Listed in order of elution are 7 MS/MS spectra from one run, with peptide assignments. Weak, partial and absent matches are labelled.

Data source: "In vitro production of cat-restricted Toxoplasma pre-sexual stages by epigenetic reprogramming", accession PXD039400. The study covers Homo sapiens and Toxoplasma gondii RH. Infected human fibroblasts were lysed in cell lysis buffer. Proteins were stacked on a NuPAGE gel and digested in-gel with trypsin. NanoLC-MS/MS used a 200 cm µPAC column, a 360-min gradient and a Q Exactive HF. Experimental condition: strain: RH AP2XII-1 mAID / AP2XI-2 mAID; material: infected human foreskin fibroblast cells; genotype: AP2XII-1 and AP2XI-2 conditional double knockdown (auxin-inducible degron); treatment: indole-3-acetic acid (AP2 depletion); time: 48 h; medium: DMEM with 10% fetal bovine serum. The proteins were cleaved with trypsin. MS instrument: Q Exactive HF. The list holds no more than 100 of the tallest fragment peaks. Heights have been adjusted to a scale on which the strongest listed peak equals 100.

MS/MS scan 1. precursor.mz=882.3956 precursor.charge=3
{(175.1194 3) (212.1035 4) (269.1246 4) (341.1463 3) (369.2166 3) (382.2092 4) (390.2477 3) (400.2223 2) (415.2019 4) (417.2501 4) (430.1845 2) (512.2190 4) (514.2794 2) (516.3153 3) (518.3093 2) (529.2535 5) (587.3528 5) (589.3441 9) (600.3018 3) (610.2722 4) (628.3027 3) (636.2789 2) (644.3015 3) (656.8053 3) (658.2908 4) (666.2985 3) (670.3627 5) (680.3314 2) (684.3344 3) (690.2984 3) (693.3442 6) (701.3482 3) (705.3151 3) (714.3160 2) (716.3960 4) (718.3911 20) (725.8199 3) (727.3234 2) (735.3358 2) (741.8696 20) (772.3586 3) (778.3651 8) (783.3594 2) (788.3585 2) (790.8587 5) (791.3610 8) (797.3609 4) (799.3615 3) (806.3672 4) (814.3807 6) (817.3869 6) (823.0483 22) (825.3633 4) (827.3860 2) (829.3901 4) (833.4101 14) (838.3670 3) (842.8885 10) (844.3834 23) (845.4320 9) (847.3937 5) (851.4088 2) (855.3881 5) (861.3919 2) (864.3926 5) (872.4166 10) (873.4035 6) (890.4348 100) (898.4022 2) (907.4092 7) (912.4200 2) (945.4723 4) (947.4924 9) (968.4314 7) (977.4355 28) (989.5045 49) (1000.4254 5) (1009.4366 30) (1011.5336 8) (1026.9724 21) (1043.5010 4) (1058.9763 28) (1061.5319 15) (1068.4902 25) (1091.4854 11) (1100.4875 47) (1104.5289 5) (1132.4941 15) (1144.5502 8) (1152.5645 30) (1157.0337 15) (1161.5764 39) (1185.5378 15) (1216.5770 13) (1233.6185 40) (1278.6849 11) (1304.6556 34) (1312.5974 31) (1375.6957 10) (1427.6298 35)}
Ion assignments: 175.1194: y1, 212.1035: b2, 269.1246: b3, 382.2092: b4, 390.2477: y3, 415.2019: internal-PGIM(ox), 512.2190: b5-17, 518.3093: y4, 589.3441: y5, 656.8053: y11(2+), 658.2908: b12-18(2+), 705.3151: y12-18(2+), 714.3160: y12(2+), 718.3911: y6, 778.3651: y13(2+), 833.4101: y7, 842.8885: y14(2+), 844.3834: y22(3+), 872.4166: y8-18, 873.4035: y8-17, 890.4348: y8, 898.4022: y15-18(2+), 907.4092: y15(2+), 977.4355: y17-64(2+), 989.5045: y9, 1000.4254: y17-18(2+), 1009.4366: y17(2+), 1026.9724: y18-64(2+), 1058.9763: y18(2+), 1100.4875: y19-64(2+), 1132.4941: y19(2+), 1152.5645: y10, 1312.5974: y11, 1427.6298: y12
Best hit: NPGIM(ox)VGM(ox)EEKDC(cam)YVGDEAQSKR (99%)
Precursor neutral mass: 2644.165 Da
Probably co-isolated: VAESAAATNTEEAVQAAK, charge 2, m/z 880.94; its peaks: 417.2501: y4, 516.3153: y5, 587.3528: y6, 600.3018: b7, 701.3482: b8, 716.3960: y7, 1161.5764: y11

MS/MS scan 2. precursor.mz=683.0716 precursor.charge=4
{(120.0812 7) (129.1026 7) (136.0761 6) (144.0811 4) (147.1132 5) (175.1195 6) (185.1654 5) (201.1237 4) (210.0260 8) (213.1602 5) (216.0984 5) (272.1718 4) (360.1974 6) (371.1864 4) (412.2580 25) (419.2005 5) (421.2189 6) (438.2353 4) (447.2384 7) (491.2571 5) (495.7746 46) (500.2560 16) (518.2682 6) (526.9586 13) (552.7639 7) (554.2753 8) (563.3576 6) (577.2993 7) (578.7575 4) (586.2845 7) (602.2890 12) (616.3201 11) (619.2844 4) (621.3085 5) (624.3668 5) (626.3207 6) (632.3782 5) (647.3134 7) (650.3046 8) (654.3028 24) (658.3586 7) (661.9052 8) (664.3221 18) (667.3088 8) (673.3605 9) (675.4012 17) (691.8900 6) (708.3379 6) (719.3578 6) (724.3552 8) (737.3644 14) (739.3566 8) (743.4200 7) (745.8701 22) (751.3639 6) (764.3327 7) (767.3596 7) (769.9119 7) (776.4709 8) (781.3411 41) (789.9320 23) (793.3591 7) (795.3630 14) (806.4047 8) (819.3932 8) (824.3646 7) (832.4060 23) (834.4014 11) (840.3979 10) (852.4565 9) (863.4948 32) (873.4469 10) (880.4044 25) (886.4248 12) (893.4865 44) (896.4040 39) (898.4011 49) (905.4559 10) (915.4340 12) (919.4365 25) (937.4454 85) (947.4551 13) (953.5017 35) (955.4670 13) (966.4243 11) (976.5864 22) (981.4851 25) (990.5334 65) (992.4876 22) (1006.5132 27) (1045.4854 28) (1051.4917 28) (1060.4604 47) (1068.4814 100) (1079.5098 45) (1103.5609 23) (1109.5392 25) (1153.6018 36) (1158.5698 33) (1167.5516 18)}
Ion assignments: 120.0812: imm(F), 129.1026: y1-18, 136.0761: imm(Y), 147.1132: y1, 185.1654: a2, 213.1602: b2, 360.1974: b3, 419.2005: internal-IM(ox)SA, 438.2353: y3, 500.2560: b5-18, 518.2682: b5, 586.2845: b11(2+), 667.3088: y5, 708.3379: b13(2+), 764.3327: y6-17, 776.4709: b8-64, 781.3411: y6, 880.4044: y7, 919.4365: y8-18, 937.4454: y8, 1068.4814: y9, 1167.5516: y10
Best hit: VIM(ox)SAPPKDDTPM(ox)FVMGVNNDQYK (99%)
Precursor neutral mass: 2728.257 Da

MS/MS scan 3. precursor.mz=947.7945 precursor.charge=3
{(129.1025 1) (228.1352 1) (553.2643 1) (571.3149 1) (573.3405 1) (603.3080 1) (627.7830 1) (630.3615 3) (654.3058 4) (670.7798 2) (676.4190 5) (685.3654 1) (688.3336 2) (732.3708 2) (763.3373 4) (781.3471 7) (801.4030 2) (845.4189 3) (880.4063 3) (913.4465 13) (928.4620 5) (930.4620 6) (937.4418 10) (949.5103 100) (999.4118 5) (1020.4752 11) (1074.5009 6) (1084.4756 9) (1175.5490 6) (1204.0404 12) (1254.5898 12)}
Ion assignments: 129.1025: y1-18, 228.1352: b4-17(2+), 553.2643: y4, 630.3615: b6, 763.3373: y6-18, 781.3471: y6, 880.4063: y7, 937.4418: y8, 1020.4752: y9-64, 1084.4756: y9
Best hit: KVIMSAPPKDDTPMFVM(ox)GVNNDQYK (85%) or KVIMSAPPKDDTPM(ox)FVMGVNNDQYK (5%)
These differ only in where the modification sits.
Precursor neutral mass: 2840.362 Da

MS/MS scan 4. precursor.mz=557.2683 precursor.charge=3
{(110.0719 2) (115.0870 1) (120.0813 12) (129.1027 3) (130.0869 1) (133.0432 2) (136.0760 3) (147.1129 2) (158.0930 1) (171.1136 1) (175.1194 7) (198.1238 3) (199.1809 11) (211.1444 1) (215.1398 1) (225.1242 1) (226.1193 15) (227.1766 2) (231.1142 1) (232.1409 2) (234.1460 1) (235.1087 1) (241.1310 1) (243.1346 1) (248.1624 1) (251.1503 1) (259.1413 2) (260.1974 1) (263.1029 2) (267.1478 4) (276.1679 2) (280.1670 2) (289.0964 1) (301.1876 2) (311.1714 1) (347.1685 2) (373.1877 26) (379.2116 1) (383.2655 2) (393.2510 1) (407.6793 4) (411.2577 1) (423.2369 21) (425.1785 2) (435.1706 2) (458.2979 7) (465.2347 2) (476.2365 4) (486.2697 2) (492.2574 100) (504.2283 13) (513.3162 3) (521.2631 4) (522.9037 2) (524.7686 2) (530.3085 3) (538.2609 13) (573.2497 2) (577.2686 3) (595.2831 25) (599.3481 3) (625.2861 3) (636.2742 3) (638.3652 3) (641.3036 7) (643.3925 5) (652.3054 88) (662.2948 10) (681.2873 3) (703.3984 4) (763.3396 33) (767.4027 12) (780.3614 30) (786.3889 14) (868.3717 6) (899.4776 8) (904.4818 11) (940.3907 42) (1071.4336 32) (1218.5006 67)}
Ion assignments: 120.0813: imm(F), 133.0432: imm(C(cam)), 158.0930: y1-17, 175.1194: y1, 198.1238: internal-PQ-28, 199.1809: a2, 211.1444: internal-IP, 226.1193: internal-PQ, 227.1766: b2, 235.1087: internal-DF-28, 259.1413: y2-17, 263.1029: internal-DF, 276.1679: y2, 289.0964: internal-C(cam)Q, 373.1877: internal-PQF, 423.2369: y3, 486.2697: internal-IPQF, 504.2283: internal-PQFM, 538.2609: y4, 577.2686: y5-18, 595.2831: y5, 599.3481: b5, 652.3054: y6, 763.3396: y7-17, 780.3614: y7, 940.3907: y8, 1071.4336: y9, 1218.5006: y10
Best hit: IIPQFMC(cam)QGGDFTR (99%)
Precursor neutral mass: 1668.783 Da

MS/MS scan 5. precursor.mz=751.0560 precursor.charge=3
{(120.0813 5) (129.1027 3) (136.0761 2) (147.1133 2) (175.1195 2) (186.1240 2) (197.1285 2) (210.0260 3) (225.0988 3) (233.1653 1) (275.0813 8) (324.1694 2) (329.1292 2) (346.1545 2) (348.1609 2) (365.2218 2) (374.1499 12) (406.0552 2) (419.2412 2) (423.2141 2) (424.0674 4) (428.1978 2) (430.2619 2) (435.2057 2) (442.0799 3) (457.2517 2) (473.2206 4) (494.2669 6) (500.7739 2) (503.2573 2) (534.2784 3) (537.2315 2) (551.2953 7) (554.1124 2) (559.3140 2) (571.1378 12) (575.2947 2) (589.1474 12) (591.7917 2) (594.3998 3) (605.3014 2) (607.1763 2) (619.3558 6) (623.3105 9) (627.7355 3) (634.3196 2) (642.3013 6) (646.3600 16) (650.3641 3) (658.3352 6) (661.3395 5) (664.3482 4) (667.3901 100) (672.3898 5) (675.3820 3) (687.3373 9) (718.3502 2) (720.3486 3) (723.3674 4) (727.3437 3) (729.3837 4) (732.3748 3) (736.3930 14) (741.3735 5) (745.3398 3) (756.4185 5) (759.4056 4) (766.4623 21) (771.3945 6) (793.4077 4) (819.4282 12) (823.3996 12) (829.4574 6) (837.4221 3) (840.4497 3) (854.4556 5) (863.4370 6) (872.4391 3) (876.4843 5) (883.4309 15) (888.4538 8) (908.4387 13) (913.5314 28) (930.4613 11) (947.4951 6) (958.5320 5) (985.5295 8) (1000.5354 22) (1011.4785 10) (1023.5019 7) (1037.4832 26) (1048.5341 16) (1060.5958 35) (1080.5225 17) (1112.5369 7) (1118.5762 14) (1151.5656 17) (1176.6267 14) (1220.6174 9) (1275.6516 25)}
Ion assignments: 129.1027: y1-18, 147.1133: y1, 275.0813: b2, 346.1545: a3, 374.1499: b3, 473.2206: b4, 494.2669: y4, 559.3140: y5-64, 605.3014: y5-18, 623.3105: y5, 658.3352: b6, 672.3898: y6-64, 736.3930: y6, 819.4282: y7-64, 837.4221: b8-17, 854.4556: b8, 883.4309: y7, 947.4951: y8-64, 1011.4785: y8, 1048.5341: y9-64, 1112.5369: y9, 1220.6174: y11-64
Best hit: C(cam)NVVGKPVITATQM(ox)LESM(ox)IK (90%)
Precursor neutral mass: 2250.146 Da

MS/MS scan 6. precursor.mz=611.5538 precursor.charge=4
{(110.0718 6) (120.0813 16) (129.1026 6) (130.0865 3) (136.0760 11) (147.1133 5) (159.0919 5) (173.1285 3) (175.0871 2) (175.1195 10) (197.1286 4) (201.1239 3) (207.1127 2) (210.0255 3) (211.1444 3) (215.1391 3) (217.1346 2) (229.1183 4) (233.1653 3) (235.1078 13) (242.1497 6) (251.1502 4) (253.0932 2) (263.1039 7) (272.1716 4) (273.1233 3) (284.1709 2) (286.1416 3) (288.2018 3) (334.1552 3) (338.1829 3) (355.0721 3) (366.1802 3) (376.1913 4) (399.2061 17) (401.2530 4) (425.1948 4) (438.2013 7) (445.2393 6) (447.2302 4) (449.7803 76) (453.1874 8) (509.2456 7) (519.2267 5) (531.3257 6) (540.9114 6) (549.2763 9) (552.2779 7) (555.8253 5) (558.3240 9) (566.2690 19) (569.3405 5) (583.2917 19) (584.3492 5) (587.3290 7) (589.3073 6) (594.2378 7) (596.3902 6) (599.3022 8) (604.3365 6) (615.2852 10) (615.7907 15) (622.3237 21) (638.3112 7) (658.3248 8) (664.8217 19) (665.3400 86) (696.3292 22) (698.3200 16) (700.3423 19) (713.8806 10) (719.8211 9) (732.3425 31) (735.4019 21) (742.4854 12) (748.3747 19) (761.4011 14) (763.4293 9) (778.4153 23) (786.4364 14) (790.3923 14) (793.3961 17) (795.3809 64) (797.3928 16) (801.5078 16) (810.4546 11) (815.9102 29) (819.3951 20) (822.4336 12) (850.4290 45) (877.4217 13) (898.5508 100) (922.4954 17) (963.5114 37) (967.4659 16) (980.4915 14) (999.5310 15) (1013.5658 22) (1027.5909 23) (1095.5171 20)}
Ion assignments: 110.0718: imm(H), 120.0813: imm(F), 136.0760: imm(Y), 175.1195: y1, 399.2061: y6(2+), 425.1948: a4, 453.1874: b4, 566.2690: b5, 583.2917: y10-64(2+), 599.3022: b11-17(2+), 615.2852: y10(2+), 615.7907: y10(2+) isotope, 638.3112: b17(3+), 665.3400: b6, 700.3423: y12-64(2+), 732.3425: y12(2+), 761.4011: b7-17, 778.4153: b7, 797.3928: y6, 963.5114: b9-17
Best hit: (pyro)-QFGHLVLTTAYGIM(ox)DHEEARR (90%)
Precursor neutral mass: 2442.186 Da

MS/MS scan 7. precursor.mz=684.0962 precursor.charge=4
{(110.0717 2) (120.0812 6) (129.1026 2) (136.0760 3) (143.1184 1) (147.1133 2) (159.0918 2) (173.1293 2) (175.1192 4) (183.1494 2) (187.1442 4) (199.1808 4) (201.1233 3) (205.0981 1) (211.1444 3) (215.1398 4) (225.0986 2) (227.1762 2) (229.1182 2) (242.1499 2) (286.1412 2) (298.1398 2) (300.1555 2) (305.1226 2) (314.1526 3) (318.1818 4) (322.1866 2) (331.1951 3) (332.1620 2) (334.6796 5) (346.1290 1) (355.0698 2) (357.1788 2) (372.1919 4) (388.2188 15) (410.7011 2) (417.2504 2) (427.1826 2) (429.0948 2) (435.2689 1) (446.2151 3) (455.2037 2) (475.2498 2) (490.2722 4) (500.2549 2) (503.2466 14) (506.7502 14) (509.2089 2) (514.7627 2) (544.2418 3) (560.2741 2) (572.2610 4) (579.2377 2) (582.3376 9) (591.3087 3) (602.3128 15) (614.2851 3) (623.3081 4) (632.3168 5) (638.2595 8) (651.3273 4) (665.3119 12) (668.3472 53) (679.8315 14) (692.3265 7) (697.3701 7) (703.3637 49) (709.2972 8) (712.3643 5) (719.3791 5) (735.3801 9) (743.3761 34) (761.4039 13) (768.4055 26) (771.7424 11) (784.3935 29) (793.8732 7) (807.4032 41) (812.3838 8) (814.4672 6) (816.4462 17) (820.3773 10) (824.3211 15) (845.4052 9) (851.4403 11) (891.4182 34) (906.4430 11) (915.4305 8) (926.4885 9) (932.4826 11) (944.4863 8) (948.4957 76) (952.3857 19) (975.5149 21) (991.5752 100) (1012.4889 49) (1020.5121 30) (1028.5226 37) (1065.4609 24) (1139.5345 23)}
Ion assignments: 110.0717: imm(H), 120.0812: imm(F), 129.1026: y1-18, 147.1133: y1, 205.0981: b2, 318.1818: b3, 331.1951: y3, 388.2188: y4, 417.2504: b4, 503.2466: y5, 602.3128: y6, 651.3273: b12(2+), 679.8315: precursor-17(4+), 703.3637: y7, 743.3761: b14-18(2+), 816.4462: y8, 926.4885: y9-18
Best hit: FGIVEGLM(ox)TTVHAMTANQLTVDGPSK (65%) or FGIVEGLMTTVHAM(ox)TANQLTVDGPSK (25%)
These differ only in where the modification sits.
Precursor neutral mass: 2732.356 Da
Probably co-isolated: RSFVTTDVNPFYDAFIR, charge 3, m/z 683.35; its peaks: 175.1192: y1, 435.2689: y3, 807.4032: b7, 1020.5121: b9, 1028.5226: y8